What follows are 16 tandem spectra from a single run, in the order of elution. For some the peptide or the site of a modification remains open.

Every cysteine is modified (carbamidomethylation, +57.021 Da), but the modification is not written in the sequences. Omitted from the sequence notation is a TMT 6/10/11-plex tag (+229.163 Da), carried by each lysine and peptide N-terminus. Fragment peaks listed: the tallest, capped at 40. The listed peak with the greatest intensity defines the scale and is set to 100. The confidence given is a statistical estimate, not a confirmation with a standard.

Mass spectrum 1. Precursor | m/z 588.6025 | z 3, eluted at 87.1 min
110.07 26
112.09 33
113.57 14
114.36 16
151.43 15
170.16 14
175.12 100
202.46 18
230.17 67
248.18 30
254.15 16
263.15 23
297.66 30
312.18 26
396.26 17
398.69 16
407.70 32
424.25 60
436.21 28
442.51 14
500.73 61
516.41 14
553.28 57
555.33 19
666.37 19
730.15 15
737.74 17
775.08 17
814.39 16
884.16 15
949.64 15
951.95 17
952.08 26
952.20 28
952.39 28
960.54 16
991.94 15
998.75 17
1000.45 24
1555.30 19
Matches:
#1 GHTSSDGEIAS[Phospho]THR: 60%
#2 GHTSSDGEIAST[Phospho]HR: 40%
Labelled peaks for the leading candidate:
110.07 26 H immonium
112.09 33 R-NH3 immonium
113.57 14 ?
114.36 16 ?
151.43 15 ?
170.16 14 ?
175.12 100 y1+
202.46 18 ?
230.17 67 cleaved tag
248.18 30 ?
254.15 16 b3-H2O++
263.15 23 b3++
297.66 30 b4-H2O++
312.18 26 y2+
396.26 17 a2+
398.69 16 b6-H2O++
407.70 32 b6++
424.25 60 b2+
436.21 28 b7++
442.51 14 ?
500.73 61 b8++
516.41 14 ?
553.28 57 y5-H3PO4+
555.33 19 ?
666.37 19 y6-H3PO4+
730.15 15 ?
737.74 17 ?
775.08 17 ?
814.39 16 b6+
884.16 15 ?
949.64 15 ?
951.95 17 ?
952.08 26 ?
952.20 28 ?
952.39 28 ?
960.54 16 ?
991.94 15 ?
998.75 17 ?
1000.45 24 b8+
1555.30 19 ?

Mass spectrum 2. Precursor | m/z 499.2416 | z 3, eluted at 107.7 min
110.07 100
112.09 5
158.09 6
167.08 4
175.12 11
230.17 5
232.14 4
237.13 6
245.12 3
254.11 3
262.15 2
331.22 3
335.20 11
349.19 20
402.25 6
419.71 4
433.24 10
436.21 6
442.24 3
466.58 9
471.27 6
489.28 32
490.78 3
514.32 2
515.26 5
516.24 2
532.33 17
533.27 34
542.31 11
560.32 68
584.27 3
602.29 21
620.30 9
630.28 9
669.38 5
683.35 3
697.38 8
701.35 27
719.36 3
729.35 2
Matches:
#1 TASAHVS[Phospho]PSSSR: 99%
Modifications: phosphorylation on S7 | Bond coverage: 9 of 11 | Order not shown by the fragments: V6-S7
Labelled peaks:
110.07 100 H immonium
112.09 5 R-NH3 immonium
158.09 6 y1-NH3+
167.08 4 ?
175.12 11 y1+
230.17 5 cleaved tag
232.14 4 ?
237.13 6 int HV
245.12 3 y2-NH3+
254.11 3 ?
262.15 2 y2+
331.22 3 b1+
335.20 11 ?
349.19 20 b5++
402.25 6 b2+
419.71 4 y8-H3PO4++
433.24 10 b7-H3PO4++
436.21 6 y4+
442.24 3 ?
466.58 9 p-H3PO4+++
471.27 6 b3-H2O+
489.28 32 b3+
490.78 3 ?
514.32 2 ?
515.26 5 y5-H2O+
516.24 2 y5-NH3+
532.33 17 a4+
533.27 34 y5+
542.31 11 b4-H2O+
560.32 68 b4+
584.27 3 ?
602.29 21 y6-H3PO4+
620.30 9 ?
630.28 9 ?
669.38 5 a5+
683.35 3 ?
697.38 8 b5+
701.35 27 y7-H3PO4+
719.36 3 ?
729.35 2 ?

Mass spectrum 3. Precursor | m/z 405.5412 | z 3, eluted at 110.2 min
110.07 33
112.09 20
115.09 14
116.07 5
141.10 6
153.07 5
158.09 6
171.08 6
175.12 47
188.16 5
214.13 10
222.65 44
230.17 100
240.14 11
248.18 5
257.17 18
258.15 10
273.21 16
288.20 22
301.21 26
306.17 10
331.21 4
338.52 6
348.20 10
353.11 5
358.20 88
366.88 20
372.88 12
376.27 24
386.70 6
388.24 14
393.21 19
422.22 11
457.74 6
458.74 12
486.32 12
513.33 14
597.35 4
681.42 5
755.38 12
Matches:
#1 ASTS[Phospho]DRLR: 60%
#2 AST[Phospho]SDRLR: 35%
Labelled peaks for the leading candidate:
110.07 33 ?
112.09 20 R-NH3 immonium
115.09 14 ?
116.07 5 ?
141.10 6 ?
153.07 5 ?
158.09 6 y1-NH3+
171.08 6 ?
175.12 47 y1+
188.16 5 ?
214.13 10 ?
222.65 44 y3++
230.17 100 cleaved tag
240.14 11 ?
248.18 5 ?
257.17 18 ?
258.15 10 ?
273.21 16 a1+
288.20 22 y2+
301.21 26 b1+
306.17 10 ?
331.21 4 ?
338.52 6 ?
348.20 10 ?
353.11 5 ?
358.20 88 ?
366.88 20 ?
372.88 12 p-H3PO4+++
376.27 24 ?
386.70 6 ?
388.24 14 b2+
393.21 19 ?
422.22 11 ?
457.74 6 ?
458.74 12 ?
486.32 12 ?
513.33 14 ?
597.35 4 ?
681.42 5 ?
755.38 12 ?

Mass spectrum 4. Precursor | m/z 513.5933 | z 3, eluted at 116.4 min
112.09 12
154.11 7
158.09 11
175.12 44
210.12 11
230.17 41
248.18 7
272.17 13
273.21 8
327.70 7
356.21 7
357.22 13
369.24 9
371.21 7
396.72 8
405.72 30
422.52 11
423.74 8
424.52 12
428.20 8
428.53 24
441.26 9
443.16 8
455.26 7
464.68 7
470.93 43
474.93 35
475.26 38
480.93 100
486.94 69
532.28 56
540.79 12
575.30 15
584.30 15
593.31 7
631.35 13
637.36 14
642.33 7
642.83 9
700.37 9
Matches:
#1 RPGGGSS[Phospho]VGGGSVR: 95%
#2 RPGGGS[Phospho]SVGGGSVR: 5%
Modifications: phosphorylation on S7 | Bond coverage: 6 of 13 | Order not shown by the fragments: R1-G5, G10-V13
Labelled peaks for the leading candidate:
112.09 12 R-NH3 immonium
154.11 7 ?
158.09 11 y1-NH3+
175.12 44 y1+
210.12 11 ?
230.17 41 cleaved tag
248.18 7 ?
272.17 13 ?
273.21 8 ?
327.70 7 b5++
356.21 7 ?
357.22 13 ?
369.24 9 ?
371.21 7 b6++
396.72 8 ?
405.72 30 b7-H3PO4++
422.52 11 ?
423.74 8 ?
424.52 12 ?
428.20 8 ?
428.53 24 ?
441.26 9 ?
443.16 8 ?
455.26 7 b8-H3PO4++
464.68 7 ?
470.93 43 ?
474.93 35 ?
475.26 38 y5+
480.93 100 p-H3PO4+++
486.94 69 ?
532.28 56 y6+
540.79 12 b11-H3PO4++
575.30 15 ?
584.30 15 b12-H3PO4++
593.31 7 ?
631.35 13 y7+
637.36 14 b5-NH3+
642.33 7 ?
642.83 9 ?
700.37 9 y8-H3PO4+

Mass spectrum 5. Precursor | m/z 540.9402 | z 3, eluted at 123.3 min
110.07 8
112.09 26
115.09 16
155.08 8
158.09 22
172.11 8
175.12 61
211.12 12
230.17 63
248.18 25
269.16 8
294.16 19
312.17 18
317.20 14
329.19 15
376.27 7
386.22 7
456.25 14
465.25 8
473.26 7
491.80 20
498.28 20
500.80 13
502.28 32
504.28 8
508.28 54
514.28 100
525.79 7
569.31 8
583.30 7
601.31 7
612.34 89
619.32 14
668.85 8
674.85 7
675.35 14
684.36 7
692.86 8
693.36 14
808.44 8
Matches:
#1 SS[Phospho]SAGPGRPVSPGR: 85%
#2 SSS[Phospho]AGPGRPVSPGR: 10%
Modifications: phosphorylation on S2 | Bond coverage: 6 of 13 | Order not shown by the fragments: A4-R8, P9-S11, P12-G13
Labelled peaks for the leading candidate:
110.07 8 ?
112.09 26 R-NH3 immonium
115.09 16 ?
155.08 8 int GP
158.09 22 y1-NH3+
172.11 8 ?
175.12 61 y1+
211.12 12 ?
230.17 63 cleaved tag
248.18 25 ?
269.16 8 ?
294.16 19 ?
312.17 18 y3-NH3+
317.20 14 b1+
329.19 15 y3+
376.27 7 ?
386.22 7 b2-H3PO4+
456.25 14 b8-H3PO4++
465.25 8 ?
473.26 7 b3-H3PO4+
491.80 20 ?
498.28 20 ?
500.80 13 ?
502.28 32 ?
504.28 8 ?
508.28 54 p-H3PO4+++
514.28 100 ?
525.79 7 y11++
569.31 8 y12++
583.30 7 ?
601.31 7 b5-H3PO4+
612.34 89 y6+
619.32 14 ?
668.85 8 ?
674.85 7 ?
675.35 14 ?
684.36 7 ?
692.86 8 ?
693.36 14 ?
808.44 8 y8-NH3+

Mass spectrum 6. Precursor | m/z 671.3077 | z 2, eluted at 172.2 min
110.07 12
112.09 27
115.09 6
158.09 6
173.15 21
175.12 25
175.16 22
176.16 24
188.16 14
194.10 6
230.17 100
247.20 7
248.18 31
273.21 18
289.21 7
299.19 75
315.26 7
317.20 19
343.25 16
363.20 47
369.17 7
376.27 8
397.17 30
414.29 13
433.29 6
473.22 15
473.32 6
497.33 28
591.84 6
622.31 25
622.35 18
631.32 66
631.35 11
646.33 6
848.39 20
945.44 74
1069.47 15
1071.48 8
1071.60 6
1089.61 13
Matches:
#1 S[Phospho]PPAAMDTSR: 90%
Modifications: phosphorylation on S1 | Bond coverage: 4 of 9 | Order not shown by the fragments: P3-D7, T8-S9
Labelled peaks:
110.07 12 ?
112.09 27 R-NH3 immonium
115.09 6 ?
158.09 6 y1-NH3+
173.15 21 ?
175.12 25 y1+
175.16 22 ?
176.16 24 ?
188.16 14 ?
194.10 6 ?
230.17 100 cleaved tag
247.20 7 ?
248.18 31 ?
273.21 18 ?
289.21 7 ?
299.19 75 ?
315.26 7 ?
317.20 19 ?
343.25 16 ?
363.20 47 y3+
369.17 7 a1+
376.27 8 ?
397.17 30 b1+
414.29 13 ?
433.29 6 ?
473.22 15 y9++
473.32 6 ?
497.33 28 ?
591.84 6 ?
622.31 25 ?
622.35 18 ?
631.32 66 ?
631.35 11 ?
646.33 6 ?
848.39 20 y8+
945.44 74 y9+
1069.47 15 ?
1071.48 8 ?
1071.60 6 ?
1089.61 13 ?

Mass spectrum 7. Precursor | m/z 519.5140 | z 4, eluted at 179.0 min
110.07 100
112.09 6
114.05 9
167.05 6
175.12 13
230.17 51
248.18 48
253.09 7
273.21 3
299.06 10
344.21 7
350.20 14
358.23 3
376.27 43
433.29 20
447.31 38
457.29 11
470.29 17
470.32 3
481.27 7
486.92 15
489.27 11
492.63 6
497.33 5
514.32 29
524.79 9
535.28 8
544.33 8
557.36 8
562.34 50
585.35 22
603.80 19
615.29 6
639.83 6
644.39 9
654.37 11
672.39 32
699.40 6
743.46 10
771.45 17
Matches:
#1 GGLGASVHS[Phospho]ATEHDAK: 98%
Modifications: phosphorylation on S9 | Bond coverage: 10 of 15 | Order not shown by the fragments: G1-G2, H8-E12
Labelled peaks:
110.07 100 H immonium
112.09 6 ?
114.05 9 ?
167.05 6 ?
175.12 13 ?
230.17 51 cleaved tag
248.18 48 ?
253.09 7 int HD
273.21 3 ?
299.06 10 ?
344.21 7 b2+
350.20 14 y4++
358.23 3 ?
376.27 43 y1+
433.29 20 ?
447.31 38 y2+
457.29 11 b3+
470.29 17 ?
470.32 3 ?
481.27 7 ?
486.92 15 ?
489.27 11 b9-H3PO4++
492.63 6 ?
497.33 5 ?
514.32 29 b4+
524.79 9 b10-H3PO4++
535.28 8 y8-H3PO4++
544.33 8 y3-H2O+
557.36 8 a5+
562.34 50 y3+
585.35 22 b5+
603.80 19 y9-H3PO4++
615.29 6 b11-H2O++
639.83 6 b12-H3PO4++
644.39 9 a6+
654.37 11 b6-H2O+
672.39 32 b6+
699.40 6 y4+
743.46 10 a7+
771.45 17 b7+

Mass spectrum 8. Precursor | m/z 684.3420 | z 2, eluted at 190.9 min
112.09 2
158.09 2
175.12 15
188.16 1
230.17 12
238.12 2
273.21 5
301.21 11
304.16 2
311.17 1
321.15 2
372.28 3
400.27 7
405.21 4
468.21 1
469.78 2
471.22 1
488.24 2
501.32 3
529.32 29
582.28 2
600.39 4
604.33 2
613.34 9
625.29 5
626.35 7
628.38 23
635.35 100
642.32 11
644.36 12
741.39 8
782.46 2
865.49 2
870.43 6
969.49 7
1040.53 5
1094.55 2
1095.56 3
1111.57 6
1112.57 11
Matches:
#1 AVEVPGT[Phospho]TER: 95%
Modifications: phosphorylation on T7 | Bond coverage: 8 of 9 | Order not shown by the fragments: P5-G6
Labelled peaks:
112.09 2 R-NH3 immonium
158.09 2 y1-NH3+
175.12 15 y1+
188.16 1 ?
230.17 12 cleaved tag
238.12 2 ?
273.21 5 a1+
301.21 11 b1+
304.16 2 y2+
311.17 1 ?
321.15 2 ?
372.28 3 a2+
400.27 7 b2+
405.21 4 y3+
468.21 1 ?
469.78 2 ?
471.22 1 ?
488.24 2 y4-H3PO4+
501.32 3 a3+
529.32 29 b3+
582.28 2 ?
600.39 4 a4+
604.33 2 ?
613.34 9 ?
625.29 5 ?
626.35 7 ?
628.38 23 b4+
635.35 100 p-H3PO4++
642.32 11 y6-H3PO4+
644.36 12 ?
741.39 8 y7-H3PO4+
782.46 2 b6+
865.49 2 b7-H3PO4+
870.43 6 y8-H3PO4+
969.49 7 y9-H3PO4+
1040.53 5 ?
1094.55 2 ?
1095.56 3 ?
1111.57 6 ?
1112.57 11 ?

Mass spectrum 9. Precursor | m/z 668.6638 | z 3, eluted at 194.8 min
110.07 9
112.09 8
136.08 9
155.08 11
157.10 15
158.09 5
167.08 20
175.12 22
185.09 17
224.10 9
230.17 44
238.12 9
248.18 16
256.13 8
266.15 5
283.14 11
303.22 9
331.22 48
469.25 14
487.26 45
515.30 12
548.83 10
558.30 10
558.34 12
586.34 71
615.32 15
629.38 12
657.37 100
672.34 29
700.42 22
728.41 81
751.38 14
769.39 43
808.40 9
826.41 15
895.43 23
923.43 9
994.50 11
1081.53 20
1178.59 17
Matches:
#1 TPSAAAPSVS[Phospho]GPGGAPSAGR: 98%
Modifications: phosphorylation on S10 | Bond coverage: 12 of 19 | Order not shown by the fragments: P2-S3, P7-S10, P16-G19
Labelled peaks:
110.07 9 ?
112.09 8 R-NH3 immonium
136.08 9 ?
155.08 11 int GP
157.10 15 int PS-CO
158.09 5 y1-NH3+
167.08 20 int PS-H2O
175.12 22 y1+
185.09 17 int PS
224.10 9 ?
230.17 44 cleaved tag
238.12 9 int PSA-H2O
248.18 16 ?
256.13 8 int PSA
266.15 5 ?
283.14 11 int PGGA
303.22 9 a1+
331.22 48 b1+
469.25 14 y5-H2O+
487.26 45 y5+
515.30 12 b3+
548.83 10 ?
558.30 10 y6+
558.34 12 a4+
586.34 71 b4+
615.32 15 y7+
629.38 12 a5+
657.37 100 b5+
672.34 29 y8+
700.42 22 a6+
728.41 81 b6+
751.38 14 y9-H2O+
769.39 43 y9+
808.40 9 y10-H2O+
826.41 15 y10+
895.43 23 y11-H3PO4+
923.43 9 ?
994.50 11 y12-H3PO4+
1081.53 20 y13-H3PO4+
1178.59 17 y14-H3PO4+

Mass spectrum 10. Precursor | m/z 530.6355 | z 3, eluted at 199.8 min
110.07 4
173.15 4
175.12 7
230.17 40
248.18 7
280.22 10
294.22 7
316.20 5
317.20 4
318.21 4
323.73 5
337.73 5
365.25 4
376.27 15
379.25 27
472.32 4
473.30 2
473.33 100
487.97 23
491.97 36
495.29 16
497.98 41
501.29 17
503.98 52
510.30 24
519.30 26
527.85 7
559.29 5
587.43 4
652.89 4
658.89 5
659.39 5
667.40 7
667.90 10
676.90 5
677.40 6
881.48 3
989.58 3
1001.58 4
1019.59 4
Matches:
#1 KST[Phospho]FDPK: 90%
#2 KS[Phospho]TFDPK: 10%
Modifications: phosphorylation on T3 | Bond coverage: 4 of 6 | Order not shown by the fragments: T3-D5
Labelled peaks for the leading candidate:
110.07 4 ?
173.15 4 ?
175.12 7 ?
230.17 40 cleaved tag
248.18 7 ?
280.22 10 ?
294.22 7 b1++
316.20 5 ?
317.20 4 ?
318.21 4 ?
323.73 5 ?
337.73 5 b2++
365.25 4 ?
376.27 15 y1+
379.25 27 b3-H3PO4++
472.32 4 ?
473.30 2 ?
473.33 100 y2+
487.97 23 ?
491.97 36 ?
495.29 16 ?
497.98 41 p-H3PO4+++
501.29 17 ?
503.98 52 ?
510.30 24 b5-H3PO4++
519.30 26 ?
527.85 7 ?
559.29 5 b5++
587.43 4 b1+
652.89 4 ?
658.89 5 ?
659.39 5 ?
667.40 7 ?
667.90 10 ?
676.90 5 ?
677.40 6 ?
881.48 3 ?
989.58 3 ?
1001.58 4 ?
1019.59 4 b5-H3PO4+

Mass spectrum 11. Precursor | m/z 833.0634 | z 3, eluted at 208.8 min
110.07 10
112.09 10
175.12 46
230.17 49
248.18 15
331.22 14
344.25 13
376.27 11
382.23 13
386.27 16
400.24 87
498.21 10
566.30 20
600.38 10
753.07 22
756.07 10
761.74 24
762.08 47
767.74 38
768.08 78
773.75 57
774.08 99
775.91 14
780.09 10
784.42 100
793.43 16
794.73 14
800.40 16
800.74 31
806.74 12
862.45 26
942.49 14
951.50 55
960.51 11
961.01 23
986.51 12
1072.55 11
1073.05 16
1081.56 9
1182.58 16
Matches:
#1 TS[Phospho]PSGVQASIGSRPQAPS[Phospho]PQR: 90%
Modifications: phosphorylation on S2 and phosphorylation on S18 | Bond coverage: 4 of 20 | Order not shown by the fragments: P3-S18, P19-Q20
Labelled peaks:
110.07 10 ?
112.09 10 R-NH3 immonium
175.12 46 y1+
230.17 49 cleaved tag
248.18 15 ?
331.22 14 b1+
344.25 13 ?
376.27 11 ?
382.23 13 ?
386.27 16 ?
400.24 87 y3+
498.21 10 b2+
566.30 20 y5-H3PO4+
600.38 10 ?
753.07 22 ?
756.07 10 ?
761.74 24 ?
762.08 47 ?
767.74 38 ?
768.08 78 ?
773.75 57 ?
774.08 99 ?
775.91 14 ?
780.09 10 ?
784.42 100 ?
793.43 16 ?
794.73 14 ?
800.40 16 p-H3PO4+++
800.74 31 p-H3PO4+++ iso1
806.74 12 ?
862.45 26 y8-H3PO4+
942.49 14 ?
951.50 55 y19-H3PO4++
960.51 11 ?
961.01 23 ?
986.51 12 ?
1072.55 11 ?
1073.05 16 ?
1081.56 9 ?
1182.58 16 ?

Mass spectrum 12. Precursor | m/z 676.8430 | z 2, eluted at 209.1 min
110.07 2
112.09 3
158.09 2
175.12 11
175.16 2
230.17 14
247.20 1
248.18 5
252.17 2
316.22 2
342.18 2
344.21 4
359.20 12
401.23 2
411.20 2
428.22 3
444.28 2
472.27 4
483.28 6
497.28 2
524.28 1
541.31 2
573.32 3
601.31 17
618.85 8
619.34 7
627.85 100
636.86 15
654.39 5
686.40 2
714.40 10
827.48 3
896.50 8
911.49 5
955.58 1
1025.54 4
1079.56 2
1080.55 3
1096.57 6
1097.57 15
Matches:
#1 NGAELLS[Phospho]PSR: 99%
Modifications: phosphorylation on S7 | Bond coverage: 8 of 9 | Order not shown by the fragments: P8-S9
Labelled peaks:
110.07 2 ?
112.09 3 R-NH3 immonium
158.09 2 y1-NH3+
175.12 11 y1+
175.16 2 ?
230.17 14 cleaved tag
247.20 1 ?
248.18 5 ?
252.17 2 ?
316.22 2 a1+
342.18 2 y3-NH3+
344.21 4 b1+
359.20 12 y3+
401.23 2 b2+
411.20 2 ?
428.22 3 y4-H3PO4+
444.28 2 a3+
472.27 4 b3+
483.28 6 ?
497.28 2 ?
524.28 1 ?
541.31 2 y5-H3PO4+
573.32 3 a4+
601.31 17 b4+
618.85 8 ?
619.34 7 ?
627.85 100 p-H3PO4++
636.86 15 ?
654.39 5 y6-H3PO4+
686.40 2 a5+
714.40 10 b5+
827.48 3 b6+
896.50 8 b7-H3PO4+
911.49 5 y9-H3PO4+
955.58 1 ?
1025.54 4 ?
1079.56 2 ?
1080.55 3 ?
1096.57 6 ?
1097.57 15 ?

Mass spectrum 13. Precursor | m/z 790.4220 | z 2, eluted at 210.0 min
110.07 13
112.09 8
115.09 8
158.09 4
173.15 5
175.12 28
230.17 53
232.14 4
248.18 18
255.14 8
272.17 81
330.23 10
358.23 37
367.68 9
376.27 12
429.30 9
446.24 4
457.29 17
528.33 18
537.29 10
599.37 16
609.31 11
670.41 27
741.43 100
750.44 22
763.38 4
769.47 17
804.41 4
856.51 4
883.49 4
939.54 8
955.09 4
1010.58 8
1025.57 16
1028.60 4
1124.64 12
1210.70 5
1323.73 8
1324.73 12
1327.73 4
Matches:
#1 QVAAAVSTAVT[Phospho]PR: 90%
#2 QVAAAVST[Phospho]AVTPR: 5%
Modifications: phosphorylation on T11 | Bond coverage: 10 of 12 | Order not shown by the fragments: T8-A9, V10-T11
Labelled peaks for the leading candidate:
110.07 13 ?
112.09 8 R-NH3 immonium
115.09 8 ?
158.09 4 y1-NH3+
173.15 5 ?
175.12 28 y1+
230.17 53 cleaved tag
232.14 4 ?
248.18 18 ?
255.14 8 y2-NH3+
272.17 81 y2+
330.23 10 a1+
358.23 37 b1+
367.68 9 ?
376.27 12 ?
429.30 9 a2+
446.24 4 ?
457.29 17 b2+
528.33 18 b3+
537.29 10 ?
599.37 16 b4+
609.31 11 ?
670.41 27 b5+
741.43 100 p-H3PO4++
750.44 22 ?
763.38 4 ?
769.47 17 b6+
804.41 4 ?
856.51 4 b7+
883.49 4 y9-H3PO4+
939.54 8 b8-H2O+
955.09 4 ?
1010.58 8 b9-H2O+
1025.57 16 y11-H3PO4+
1028.60 4 b9+
1124.64 12 y12-H3PO4+
1210.70 5 b11-H3PO4+
1323.73 8 ?
1324.73 12 ?
1327.73 4 ?

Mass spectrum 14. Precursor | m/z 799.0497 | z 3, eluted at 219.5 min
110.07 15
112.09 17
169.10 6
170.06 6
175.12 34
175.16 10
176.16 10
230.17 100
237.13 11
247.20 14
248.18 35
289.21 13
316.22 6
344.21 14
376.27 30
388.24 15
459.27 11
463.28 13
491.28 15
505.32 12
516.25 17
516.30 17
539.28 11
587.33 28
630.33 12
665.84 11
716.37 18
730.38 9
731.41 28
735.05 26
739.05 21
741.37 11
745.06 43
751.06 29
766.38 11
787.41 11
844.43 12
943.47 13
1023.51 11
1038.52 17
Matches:
#1 NFYSM[Oxidation]PRPSSAT[Phospho]PEEK: 60%
#2 NFYSM[Oxidation]PRPSS[Phospho]ATPEEK: 15%
#3 NFYSM[Oxidation]PRPS[Phospho]SATPEEK: 15%
Labelled peaks for the leading candidate:
110.07 15 ?
112.09 17 R-NH3 immonium
169.10 6 ?
170.06 6 ?
175.12 34 ?
175.16 10 ?
176.16 10 ?
230.17 100 cleaved tag
237.13 11 ?
247.20 14 ?
248.18 35 ?
289.21 13 ?
316.22 6 a1+
344.21 14 b1+
376.27 30 y1+
388.24 15 ?
459.27 11 ?
463.28 13 a2+
491.28 15 b2+
505.32 12 y2+
516.25 17 ?
516.30 17 ?
539.28 11 ?
587.33 28 ?
630.33 12 ?
665.84 11 ?
716.37 18 ?
730.38 9 ?
731.41 28 y4+
735.05 26 ?
739.05 21 ?
741.37 11 b4+
745.06 43 ?
751.06 29 ?
766.38 11 ?
787.41 11 ?
844.43 12 ?
943.47 13 ?
1023.51 11 ?
1038.52 17 ?

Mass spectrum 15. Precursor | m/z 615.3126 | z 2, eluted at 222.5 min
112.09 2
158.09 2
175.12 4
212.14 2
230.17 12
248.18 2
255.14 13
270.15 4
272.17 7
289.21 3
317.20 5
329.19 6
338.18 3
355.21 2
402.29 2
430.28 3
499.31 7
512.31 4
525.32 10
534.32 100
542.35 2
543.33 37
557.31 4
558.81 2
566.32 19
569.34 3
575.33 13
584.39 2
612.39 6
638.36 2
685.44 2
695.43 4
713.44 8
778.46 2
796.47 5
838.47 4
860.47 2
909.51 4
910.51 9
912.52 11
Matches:
#1 SLS[Phospho]LTM[Oxidation]PR: 95%
#2 SLSLT[Phospho]M[Oxidation]PR: 5%
Modifications: phosphorylation on S3 and oxidation on M6 | Bond coverage: 4 of 7 | Order not shown by the fragments: S3-M6
Labelled peaks for the leading candidate:
112.09 2 R-NH3 immonium
158.09 2 y1-NH3+
175.12 4 y1+
212.14 2 ?
230.17 12 cleaved tag
248.18 2 ?
255.14 13 y2-NH3+
270.15 4 ?
272.17 7 y2+
289.21 3 a1+
317.20 5 b1+
329.19 6 ?
338.18 3 ?
355.21 2 y3-CH4SO+
402.29 2 a2+
430.28 3 b2+
499.31 7 b3-H3PO4+
512.31 4 ?
525.32 10 ?
534.32 100 ?
542.35 2 ?
543.33 37 ?
557.31 4 ?
558.81 2 ?
566.32 19 p-H3PO4++
569.34 3 y5-CH4SO+
575.33 13 ?
584.39 2 ?
612.39 6 b4-H3PO4+
638.36 2 ?
685.44 2 ?
695.43 4 ?
713.44 8 b5-H3PO4+
778.46 2 ?
796.47 5 ?
838.47 4 ?
860.47 2 b6-H3PO4+
909.51 4 ?
910.51 9 ?
912.52 11 ?

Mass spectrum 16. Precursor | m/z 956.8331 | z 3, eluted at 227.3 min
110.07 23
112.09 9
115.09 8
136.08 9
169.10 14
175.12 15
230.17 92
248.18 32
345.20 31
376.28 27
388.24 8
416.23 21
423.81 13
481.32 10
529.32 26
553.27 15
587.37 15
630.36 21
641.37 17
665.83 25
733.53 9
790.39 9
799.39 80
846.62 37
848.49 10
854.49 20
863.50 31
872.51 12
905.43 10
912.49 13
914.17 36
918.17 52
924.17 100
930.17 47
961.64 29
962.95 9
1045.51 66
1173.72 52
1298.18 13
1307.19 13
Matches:
#1 DALTWNDERPST[Phospho]PDDIKK: 98%
Modifications: phosphorylation on T12 | Bond coverage: 11 of 17 | Order not shown by the fragments: W5-D7, E8-R9, P10-T12, P13-D14
Labelled peaks:
110.07 23 ?
112.09 9 R-NH3 immonium
115.09 8 ?
136.08 9 ?
169.10 14 ?
175.12 15 ?
230.17 92 cleaved tag
248.18 32 ?
345.20 31 b1+
376.28 27 y1+
388.24 8 a2+
416.23 21 b2+
423.81 13 y3++
481.32 10 y4++
529.32 26 b3+
553.27 15 ?
587.37 15 y6++
630.36 21 b4+
641.37 17 ?
665.83 25 b9++
733.53 9 y2+
790.39 9 ?
799.39 80 b12-H3PO4++
846.62 37 y3+
848.49 10 ?
854.49 20 ?
863.50 31 y11-H3PO4++
872.51 12 ?
905.43 10 b14-H3PO4++
912.49 13 y11++
914.17 36 ?
918.17 52 ?
924.17 100 p-H3PO4+++
930.17 47 ?
961.64 29 y4+
962.95 9 b15-H3PO4++
1045.51 66 b7+
1173.72 52 y6+
1298.18 13 ?
1307.19 13 ?

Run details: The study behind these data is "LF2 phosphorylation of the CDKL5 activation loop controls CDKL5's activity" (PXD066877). Sample organism: Chlamydomonas reinhardtii. Conditions of this sample: method: TMT 6-plex, Q Exactive Plus. Proteins were proteolysed with trypsin. Precursors were fragmented using HCD.